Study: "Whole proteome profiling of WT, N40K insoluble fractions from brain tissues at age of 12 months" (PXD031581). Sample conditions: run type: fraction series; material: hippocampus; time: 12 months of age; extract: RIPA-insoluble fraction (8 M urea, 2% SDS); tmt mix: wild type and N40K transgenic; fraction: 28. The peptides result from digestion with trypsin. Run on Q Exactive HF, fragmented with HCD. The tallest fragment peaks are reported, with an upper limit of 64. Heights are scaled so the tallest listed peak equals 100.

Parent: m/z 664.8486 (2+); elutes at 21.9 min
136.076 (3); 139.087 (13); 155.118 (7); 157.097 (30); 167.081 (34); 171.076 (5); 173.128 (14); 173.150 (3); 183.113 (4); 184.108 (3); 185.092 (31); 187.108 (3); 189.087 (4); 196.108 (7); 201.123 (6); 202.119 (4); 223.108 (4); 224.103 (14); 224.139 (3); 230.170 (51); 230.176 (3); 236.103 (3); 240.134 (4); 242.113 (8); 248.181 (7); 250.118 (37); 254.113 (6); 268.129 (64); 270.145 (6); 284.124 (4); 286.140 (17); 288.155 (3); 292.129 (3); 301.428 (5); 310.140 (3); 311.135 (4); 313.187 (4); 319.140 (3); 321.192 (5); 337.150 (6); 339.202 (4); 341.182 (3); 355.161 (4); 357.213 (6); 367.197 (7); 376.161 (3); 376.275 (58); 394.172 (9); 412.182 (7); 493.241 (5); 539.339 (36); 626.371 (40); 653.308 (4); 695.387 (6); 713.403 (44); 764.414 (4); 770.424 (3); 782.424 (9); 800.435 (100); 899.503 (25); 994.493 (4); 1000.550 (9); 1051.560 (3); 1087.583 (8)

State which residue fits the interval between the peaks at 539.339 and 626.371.
The residue matching the gap of 87.032 is serine (S), residue mass 87.032.

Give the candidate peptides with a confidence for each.
GSPSTVSSSYK[TMT6plex]
Confidence: near certain

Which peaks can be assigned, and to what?
Imm-Y = 136.08 | internal SP-28 = 157.10 | internal SP-18 = 167.08 | internal ST-18 = 171.08 | internal TV-28 = 173.13 | internal TV-18 = 183.11 | internal SP = 185.09 | internal VS = 187.11 | internal ST = 189.09 | internal TV = 201.12 | b3-18 = 224.10 | cleaved tag = 230.17 | b3 = 242.11 | internal PST-18 = 268.13 | internal STV-18 = 270.15 | internal PST = 286.14 | internal STV = 288.16 | b4-18 = 311.14 | y1 = 376.28 | b5-18 = 412.18 | y2 = 539.34 | y3 = 626.37 | y4-18 = 695.39 | y4 = 713.40 | y5-18 = 782.42 | y5 = 800.44 | y6 = 899.50 | y7 = 1000.55 | y8 = 1087.58

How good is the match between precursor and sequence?
Taking 664.8484 as the calculated m/z, the error equals +0.3 ppm.

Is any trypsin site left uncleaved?
Zero.

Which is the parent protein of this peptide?
Neurofilament medium polypeptide (Nefm, P08553), residues 43 to 53.

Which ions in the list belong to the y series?
y1, y2, y3, y4, y5, y6, y7 and y8.